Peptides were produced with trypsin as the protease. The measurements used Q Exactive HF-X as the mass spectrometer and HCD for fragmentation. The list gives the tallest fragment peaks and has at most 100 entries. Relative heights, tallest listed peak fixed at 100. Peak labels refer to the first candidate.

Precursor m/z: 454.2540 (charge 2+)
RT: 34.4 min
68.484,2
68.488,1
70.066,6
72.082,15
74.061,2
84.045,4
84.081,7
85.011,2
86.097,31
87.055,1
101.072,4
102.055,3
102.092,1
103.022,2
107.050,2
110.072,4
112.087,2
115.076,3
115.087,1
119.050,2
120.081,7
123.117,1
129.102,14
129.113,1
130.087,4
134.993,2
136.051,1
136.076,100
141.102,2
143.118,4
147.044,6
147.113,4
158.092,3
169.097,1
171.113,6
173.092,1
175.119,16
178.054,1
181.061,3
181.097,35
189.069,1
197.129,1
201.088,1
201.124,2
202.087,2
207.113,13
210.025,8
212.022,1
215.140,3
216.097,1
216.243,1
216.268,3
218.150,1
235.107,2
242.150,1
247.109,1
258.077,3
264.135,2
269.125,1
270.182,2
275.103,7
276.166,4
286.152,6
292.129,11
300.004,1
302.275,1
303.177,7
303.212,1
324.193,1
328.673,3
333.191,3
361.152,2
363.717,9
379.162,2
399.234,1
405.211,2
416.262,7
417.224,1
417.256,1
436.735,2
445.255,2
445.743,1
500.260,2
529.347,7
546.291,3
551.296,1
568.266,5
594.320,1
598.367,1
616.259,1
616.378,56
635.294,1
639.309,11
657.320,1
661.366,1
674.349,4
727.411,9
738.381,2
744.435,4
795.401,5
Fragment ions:
| m/z | ion |
|---|---|
| 175.12 | y1 |
| 303.18 | y2 |
| 416.26 | y3 |
| 529.35 | y4 |
| 616.38 | y5 |
| 744.44 | y6 |
| 292.13 | b2 |
| 379.16 | b3 |
| 158.09 | y1-NH3 |
| 286.15 | y2-NH3 |
| 399.23 | y3-NH3 |
| 598.37 | y5-H2O |
| 727.41 | y6-NH3 |
| 363.72 | y6-H2O 2+ |
| 275.10 | b2-NH3 |
| 361.15 | b3-H2O |
| 264.14 | a2 |
| 445.74 | prec-NH3 2+ |
| 201.12 | internal-SL |
| 216.10 | internal-QS |
| 242.15 | internal-IQ |
| 84.05 | imm. Q-NH3 |
| 86.10 | imm. L/I |
| 101.07 | imm. Q |
| 112.09 | imm. R-NH3 |
| 129.11 | imm. R |
| 136.08 | imm. Y |
Call: YQSLIQR
Match confidence: 99%
Alternative assignments: none
Matched intensity: 54%
Bonds covered: 6 of 6
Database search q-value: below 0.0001
Measured neutral mass: 906.493 Da
Residues whose order the peaks leave open: none
Likely co-fragmented peptide: LGVAYETR (2+, m/z 454.75): b2 171.11, b3 270.18, y2 276.17, y3 405.21, y5 639.31, y6 738.38, y7 795.40